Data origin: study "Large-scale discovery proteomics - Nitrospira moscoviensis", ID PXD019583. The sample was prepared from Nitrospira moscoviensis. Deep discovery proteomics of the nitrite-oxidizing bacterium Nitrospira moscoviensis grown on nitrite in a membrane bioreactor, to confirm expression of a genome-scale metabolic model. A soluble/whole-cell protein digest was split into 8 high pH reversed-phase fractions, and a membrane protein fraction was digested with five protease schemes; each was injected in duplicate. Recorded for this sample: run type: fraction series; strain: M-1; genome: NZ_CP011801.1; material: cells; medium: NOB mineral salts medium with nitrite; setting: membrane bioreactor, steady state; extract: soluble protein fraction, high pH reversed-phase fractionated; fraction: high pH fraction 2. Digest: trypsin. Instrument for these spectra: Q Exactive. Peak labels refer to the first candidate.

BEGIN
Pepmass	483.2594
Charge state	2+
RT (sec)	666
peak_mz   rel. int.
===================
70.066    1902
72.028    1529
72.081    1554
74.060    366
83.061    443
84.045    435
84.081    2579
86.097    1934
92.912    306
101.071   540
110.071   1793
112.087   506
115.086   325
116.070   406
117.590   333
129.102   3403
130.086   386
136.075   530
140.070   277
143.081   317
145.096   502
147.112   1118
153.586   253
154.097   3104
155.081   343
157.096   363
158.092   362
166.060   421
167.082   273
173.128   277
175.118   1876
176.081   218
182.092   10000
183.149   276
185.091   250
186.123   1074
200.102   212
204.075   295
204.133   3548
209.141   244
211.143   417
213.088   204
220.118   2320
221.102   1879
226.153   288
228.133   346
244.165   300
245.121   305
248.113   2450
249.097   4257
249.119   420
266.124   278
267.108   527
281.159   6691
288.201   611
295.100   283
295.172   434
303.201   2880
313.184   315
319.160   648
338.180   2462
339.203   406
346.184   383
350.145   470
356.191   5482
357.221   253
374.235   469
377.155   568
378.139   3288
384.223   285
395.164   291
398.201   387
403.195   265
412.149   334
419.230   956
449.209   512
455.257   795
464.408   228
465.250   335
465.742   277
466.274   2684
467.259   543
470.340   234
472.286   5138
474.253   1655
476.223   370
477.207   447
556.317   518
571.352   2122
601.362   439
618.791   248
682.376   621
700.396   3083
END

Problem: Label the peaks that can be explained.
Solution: 175.118 is y(1), 472.286 is y(4), 571.352 is y(5), 700.396 is y(6), 419.230 is y(7)(2+), 266.124 is b(2), 395.164 is b(3), 158.092 is y(1)-NH3, 245.121 is y(2)-NH3, 357.221 is y(3)-H2O, 455.257 is y(4)-NH3, 228.133 is y(4)-NH3(2+), 248.113 is b(2)-H2O, 249.097 is b(2)-NH3, 377.155 is b(3)-H2O, 378.139 is b(3)-NH3, 476.223 is b(4)-H2O, 477.207 is b(4)-NH3, 101.071 is a(1), 474.253 is precursor-H2O(2+), 70.066 is imm. P, 72.081 is imm. V, 84.045 is imm. E-H2O, 86.097 is imm. L/I, 110.071 is imm. H, 112.087 is imm. R-NH3

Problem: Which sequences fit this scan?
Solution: QHEVPLSR
Reliability: 99%

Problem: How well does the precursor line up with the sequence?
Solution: m/z (calc) = 483.2618; error = -4.9 ppm.

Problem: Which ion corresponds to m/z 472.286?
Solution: The signal at m/z 472.286 is annotated y(4): the last 4 residues (PLSR), charge 1+.